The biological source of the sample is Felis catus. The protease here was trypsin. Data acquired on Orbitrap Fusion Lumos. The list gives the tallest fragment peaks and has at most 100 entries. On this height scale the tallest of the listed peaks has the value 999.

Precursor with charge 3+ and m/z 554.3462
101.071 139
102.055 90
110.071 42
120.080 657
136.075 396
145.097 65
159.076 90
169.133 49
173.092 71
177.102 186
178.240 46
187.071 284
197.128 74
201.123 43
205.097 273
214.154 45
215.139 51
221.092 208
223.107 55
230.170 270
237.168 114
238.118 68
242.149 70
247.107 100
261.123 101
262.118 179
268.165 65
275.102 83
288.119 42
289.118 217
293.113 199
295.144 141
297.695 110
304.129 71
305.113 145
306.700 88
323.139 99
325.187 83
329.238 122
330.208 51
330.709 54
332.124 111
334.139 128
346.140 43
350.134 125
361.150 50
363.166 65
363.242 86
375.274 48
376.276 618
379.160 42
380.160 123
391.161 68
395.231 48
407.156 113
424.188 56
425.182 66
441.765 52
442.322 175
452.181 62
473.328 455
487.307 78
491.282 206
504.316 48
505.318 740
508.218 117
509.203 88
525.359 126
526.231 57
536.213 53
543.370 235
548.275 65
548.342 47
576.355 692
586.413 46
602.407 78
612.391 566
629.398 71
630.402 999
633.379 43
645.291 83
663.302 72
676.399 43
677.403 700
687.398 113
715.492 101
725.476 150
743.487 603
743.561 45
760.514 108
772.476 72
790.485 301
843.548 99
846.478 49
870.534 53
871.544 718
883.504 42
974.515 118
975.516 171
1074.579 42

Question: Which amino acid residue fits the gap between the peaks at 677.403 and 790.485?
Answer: A gap of 113.082 fits leucine or isoleucine (L/I), residue mass 113.084.

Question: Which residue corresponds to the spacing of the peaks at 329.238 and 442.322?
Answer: Gap: 113.084 | Match: leucine or isoleucine (L/I) | Residue mass: 113.084

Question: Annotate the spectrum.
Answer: y1 (376.276); y2 (505.318); y3 (576.355); y4 (677.403); y5 (790.485); b1 (329.238); b2 (442.322); b3 (543.370); b4 (630.402); b5 (743.487); b6 (871.544); y2-18 (487.307); y5-18 (772.476); b3-18 (525.359); b4-18 (612.391); b5-18 (725.476); a4 (602.407); a5 (715.492); a6 (843.548); prec-18^3 (548.342); int(TA-28) (145.097); int(TA) (173.092); int(IT-18) (197.128); int(SL) (201.123); int(LQ-28) (214.154); int(IT) (215.139); int(LQ) (242.149); imm. Q (101.071); imm. E (102.055); tag ion (230.170)

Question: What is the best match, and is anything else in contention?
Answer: [+229.1629]-VITSLQLTAEK[+229.1629]
ID confidence: very strong, 99%

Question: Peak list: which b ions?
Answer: b1, b2, b3, b4, b5 and b6.